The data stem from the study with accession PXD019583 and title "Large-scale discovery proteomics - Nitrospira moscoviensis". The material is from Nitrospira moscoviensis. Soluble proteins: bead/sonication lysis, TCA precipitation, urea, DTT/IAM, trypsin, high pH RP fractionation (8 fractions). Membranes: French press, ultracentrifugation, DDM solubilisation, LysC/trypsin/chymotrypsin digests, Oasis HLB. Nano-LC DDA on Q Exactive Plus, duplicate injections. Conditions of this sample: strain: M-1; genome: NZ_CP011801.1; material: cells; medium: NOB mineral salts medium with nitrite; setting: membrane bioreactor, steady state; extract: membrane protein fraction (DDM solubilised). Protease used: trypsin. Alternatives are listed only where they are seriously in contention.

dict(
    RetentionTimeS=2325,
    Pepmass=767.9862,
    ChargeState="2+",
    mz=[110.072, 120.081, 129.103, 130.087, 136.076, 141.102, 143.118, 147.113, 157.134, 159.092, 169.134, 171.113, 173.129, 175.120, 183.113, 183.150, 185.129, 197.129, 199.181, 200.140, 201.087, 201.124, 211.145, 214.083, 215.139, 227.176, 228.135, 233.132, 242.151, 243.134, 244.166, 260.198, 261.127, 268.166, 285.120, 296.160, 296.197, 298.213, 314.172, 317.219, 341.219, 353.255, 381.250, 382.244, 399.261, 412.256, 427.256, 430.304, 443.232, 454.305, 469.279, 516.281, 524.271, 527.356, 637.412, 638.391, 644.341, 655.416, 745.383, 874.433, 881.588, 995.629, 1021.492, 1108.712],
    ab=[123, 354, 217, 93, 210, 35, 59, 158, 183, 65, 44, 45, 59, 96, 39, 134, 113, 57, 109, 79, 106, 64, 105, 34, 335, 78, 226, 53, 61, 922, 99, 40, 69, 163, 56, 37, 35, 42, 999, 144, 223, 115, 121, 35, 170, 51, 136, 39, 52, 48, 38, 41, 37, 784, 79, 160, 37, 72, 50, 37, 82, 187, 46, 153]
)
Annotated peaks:
314.172,b3
243.134,b2
527.356,y5
215.139,a2
228.135,internal IN
341.219,internal IIN
129.103,y1-H2O
995.629,y9
157.134,internal AI-CO
399.261,a4
268.166,internal PLG
638.391,y6-NH3
147.113,y1
1108.712,y10
317.219,y3
427.256,b4
183.150,internal PL-CO
381.250,internal PLGI
185.129,internal AI
199.181,internal II-CO
201.087,internal EA
211.145,internal PL
130.087,y1-NH3
881.588,y8
200.140,internal IN-CO
227.176,internal II
655.416,y6
242.151,internal LQ
143.118,internal LG-CO
412.256,internal AIIN
454.305,internal IINL
171.113,internal LG
298.213,internal AII
260.198,y2
430.304,y4
469.279,internal NLLQ
296.160,b3-H2O
Candidates, best first:
  IEAIINLLQPLGIK	99%
Modifications: none
Molecular formula: C72H127N17O19
Backbone bonds with an ion: 11 of 13
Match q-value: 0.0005
From protein: Acetolactate synthase small subunit (ilvH, A0A0K2G8V2)
Position in protein: 131-144
Species: Nitrospira moscoviensis
Observed mass: 1533.958 Da
Order not fixed by the main ion series: I1-E2